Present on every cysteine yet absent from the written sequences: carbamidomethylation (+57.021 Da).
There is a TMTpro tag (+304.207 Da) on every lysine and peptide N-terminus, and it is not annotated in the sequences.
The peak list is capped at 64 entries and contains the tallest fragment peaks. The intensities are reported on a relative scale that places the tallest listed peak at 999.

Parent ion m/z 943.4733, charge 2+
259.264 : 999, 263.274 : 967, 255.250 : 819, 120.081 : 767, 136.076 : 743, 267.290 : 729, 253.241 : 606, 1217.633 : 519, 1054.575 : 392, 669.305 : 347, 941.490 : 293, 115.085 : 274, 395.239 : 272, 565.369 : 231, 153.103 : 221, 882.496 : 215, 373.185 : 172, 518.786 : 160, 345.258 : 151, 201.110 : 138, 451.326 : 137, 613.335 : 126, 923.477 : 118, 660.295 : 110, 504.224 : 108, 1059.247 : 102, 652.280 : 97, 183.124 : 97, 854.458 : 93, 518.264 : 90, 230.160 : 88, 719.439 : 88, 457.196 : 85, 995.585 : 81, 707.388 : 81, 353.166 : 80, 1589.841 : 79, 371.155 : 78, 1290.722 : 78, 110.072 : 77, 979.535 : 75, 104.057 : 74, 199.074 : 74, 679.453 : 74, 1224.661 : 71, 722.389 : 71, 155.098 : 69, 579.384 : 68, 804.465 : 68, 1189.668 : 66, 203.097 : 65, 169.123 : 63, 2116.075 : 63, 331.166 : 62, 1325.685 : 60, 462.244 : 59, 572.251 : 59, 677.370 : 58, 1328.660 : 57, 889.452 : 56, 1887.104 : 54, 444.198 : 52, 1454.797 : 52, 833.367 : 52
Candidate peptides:
#1 LSDSFSLYPQFMF 0.99
PTMs: only the fixed ones
Formula: C84[13C]7H129N15[15N]2O24S
Error: +1.5 ppm
Bond coverage: 7 of 12
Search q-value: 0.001
Measured neutral mass: 1884.932 Da
Termini: one end was not made by the enzyme
Order not fixed by the main ion series: L1-S4, F11-F13
Annotated peaks: {"imm F": 120.081, "imm Y": 136.076, "internal PQF": 373.185, "y3": 444.198, "internal PQFM": 504.224, "y4": 572.251, "y5-NH3": 652.280, "y5": 669.305, "b4": 707.388, "b5": 854.458, "b6-H2O": 923.477, "b6": 941.490, "b7": 1054.575, "b8": 1217.633}

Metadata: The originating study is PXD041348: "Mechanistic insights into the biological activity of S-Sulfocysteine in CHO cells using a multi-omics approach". Source organism: Cricetulus griseus. The sample: run type: fraction series; strain: CHO-K1 GS; material: cells; extract: tryptic peptides, high pH reversed-phase fraction; fraction: fraction 4. Peptides were generated by digestion with trypsin. The instrument used was timsTOF Pro.